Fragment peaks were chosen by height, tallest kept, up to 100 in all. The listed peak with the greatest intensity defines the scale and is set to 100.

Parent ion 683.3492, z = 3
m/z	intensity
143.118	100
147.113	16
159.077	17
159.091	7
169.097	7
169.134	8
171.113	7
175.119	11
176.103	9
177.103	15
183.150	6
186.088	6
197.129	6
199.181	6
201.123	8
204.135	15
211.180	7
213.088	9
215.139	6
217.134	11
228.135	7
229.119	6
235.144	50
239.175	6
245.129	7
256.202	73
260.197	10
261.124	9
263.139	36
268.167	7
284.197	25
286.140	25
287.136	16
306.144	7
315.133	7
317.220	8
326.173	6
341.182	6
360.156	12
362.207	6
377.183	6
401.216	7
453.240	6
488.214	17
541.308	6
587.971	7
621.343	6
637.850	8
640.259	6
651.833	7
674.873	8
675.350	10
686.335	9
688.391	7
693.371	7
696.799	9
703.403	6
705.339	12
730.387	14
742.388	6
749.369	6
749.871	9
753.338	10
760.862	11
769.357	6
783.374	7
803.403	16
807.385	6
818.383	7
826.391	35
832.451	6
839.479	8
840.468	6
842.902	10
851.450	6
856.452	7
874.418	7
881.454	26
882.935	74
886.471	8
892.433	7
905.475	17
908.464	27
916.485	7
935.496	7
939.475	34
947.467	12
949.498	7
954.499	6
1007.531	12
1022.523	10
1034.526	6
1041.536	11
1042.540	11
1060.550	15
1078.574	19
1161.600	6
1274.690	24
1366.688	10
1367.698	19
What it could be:
#1 TGQPFDQPVAVGYSH[Carbamidomethyl]FLK (tentative)
#2 TGQPFDQPVAVGYSHFLK[Carbamidomethyl] (doubtful)
Precursor neutral mass: 2047.026 Da
Explained peaks (first sequence): {"147.11": "y1", "159.08": "b2", "204.14": "y3 2+", "260.20": "y2", "287.14": "b3", "587.97": "y15 3+", "637.85": "y11 2+", "693.37": "y12-NH3 2+", "851.45": "y6", "881.45": "y15 2+", "908.46": "y7", "1007.53": "y8", "1060.55": "y9-H2O", "1078.57": "y9", "1274.69": "y11"}

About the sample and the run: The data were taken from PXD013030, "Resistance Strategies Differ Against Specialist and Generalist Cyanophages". Proteins were digested with trypsin. Instrument: Q Exactive, HCD.